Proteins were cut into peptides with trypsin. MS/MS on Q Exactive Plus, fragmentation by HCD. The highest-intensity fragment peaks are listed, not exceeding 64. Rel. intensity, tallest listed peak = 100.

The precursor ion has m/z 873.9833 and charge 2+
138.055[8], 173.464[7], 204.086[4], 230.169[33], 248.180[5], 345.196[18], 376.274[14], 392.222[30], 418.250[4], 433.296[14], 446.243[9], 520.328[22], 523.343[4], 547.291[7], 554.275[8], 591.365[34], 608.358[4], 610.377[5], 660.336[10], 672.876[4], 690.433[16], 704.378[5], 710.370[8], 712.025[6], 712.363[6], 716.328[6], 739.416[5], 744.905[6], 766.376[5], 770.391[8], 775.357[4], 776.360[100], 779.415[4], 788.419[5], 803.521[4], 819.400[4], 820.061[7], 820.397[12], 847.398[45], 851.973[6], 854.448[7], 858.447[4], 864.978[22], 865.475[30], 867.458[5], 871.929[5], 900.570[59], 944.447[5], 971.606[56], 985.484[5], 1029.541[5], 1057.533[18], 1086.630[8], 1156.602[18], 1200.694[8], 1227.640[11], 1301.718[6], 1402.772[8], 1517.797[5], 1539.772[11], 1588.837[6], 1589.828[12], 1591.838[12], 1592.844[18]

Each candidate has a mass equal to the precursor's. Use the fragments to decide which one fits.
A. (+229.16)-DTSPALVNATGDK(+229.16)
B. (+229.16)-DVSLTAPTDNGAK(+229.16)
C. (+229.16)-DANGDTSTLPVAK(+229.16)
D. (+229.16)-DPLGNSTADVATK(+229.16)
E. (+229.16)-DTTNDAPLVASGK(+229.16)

Selected: E, (+229.16)-DTTNDAPLVASGK(+229.16).

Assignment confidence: 99%
Annotated peaks: b5 776.360; y7 900.570; y8 971.606; b6 847.398; y4 591.365; intact tag 230.169; precursor-NH3 2+ 865.475; y3 520.328; precursor-H2O 2+ 864.978; b9 1156.602; b1 345.196; b8 1057.533; y5 690.433; y1 376.274; y2 433.296; b10 1227.640; b2 446.243; y12 1402.772; y9 1086.630; b3 547.291; y11 1301.718; b7 944.447; a8 1029.541; a6 819.400; a2 418.250; y6 803.521